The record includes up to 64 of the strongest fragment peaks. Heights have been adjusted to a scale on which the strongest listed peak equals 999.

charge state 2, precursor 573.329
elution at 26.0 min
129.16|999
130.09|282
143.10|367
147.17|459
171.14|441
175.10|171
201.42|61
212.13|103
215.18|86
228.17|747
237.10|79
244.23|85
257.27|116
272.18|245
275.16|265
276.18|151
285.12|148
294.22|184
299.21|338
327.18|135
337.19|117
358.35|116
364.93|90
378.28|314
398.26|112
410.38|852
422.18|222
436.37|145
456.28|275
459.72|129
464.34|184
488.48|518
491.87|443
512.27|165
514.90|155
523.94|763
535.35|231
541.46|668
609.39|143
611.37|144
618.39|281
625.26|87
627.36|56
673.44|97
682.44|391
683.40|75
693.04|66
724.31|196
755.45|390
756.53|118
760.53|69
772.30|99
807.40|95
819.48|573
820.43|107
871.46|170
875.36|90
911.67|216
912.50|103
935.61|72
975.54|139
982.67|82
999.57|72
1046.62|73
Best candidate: VAGVHFLM[+15.9949]KK (99%)
Formula: C53H88N14O12S
Theoretical neutral mass: 1144.6427 Da
Bond coverage: 9 of 9
Protein: Dihydrolipoyl dehydrogenase (lpd, I7FX95)
Protein positions: 94-103
Protein's organism: Mycolicibacterium smegmatis
Observed mass: 1144.643 Da
Order not fixed by the main ion series: none
Ions assigned:
  147.17 y1
  275.16 y2
  422.18 y3
  535.35 y4
  682.44 y5
  819.48 y6
  410.38 y6++
  459.72 y7++
  975.54 y8
  488.48 y8++
  1046.62 y9
  523.94 y9++
  171.14 b2
  228.17 b3
  327.18 b4
  464.34 b5
  611.37 b6
  724.31 b7
  871.46 b8
  999.57 b9
  129.16 y1-H2O
  257.27 y2-H2O
  143.10 a2
  299.21 a4
  436.37 b8++ or a5
  683.40 y5 13C
  820.43 y6 13C

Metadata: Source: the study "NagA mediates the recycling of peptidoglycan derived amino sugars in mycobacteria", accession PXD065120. The sample analysed here came from Mycolicibacterium smegmatis. Recorded for this sample: material: whole cells; medium: Middlebrook 7H9; time: mid-exponential phase (OD600 0.8); genotype: wild type. Digest: trypsin. These spectra were measured on Orbitrap Fusion. Fragments were measured at unit resolution, so match them within 0.5 m/z.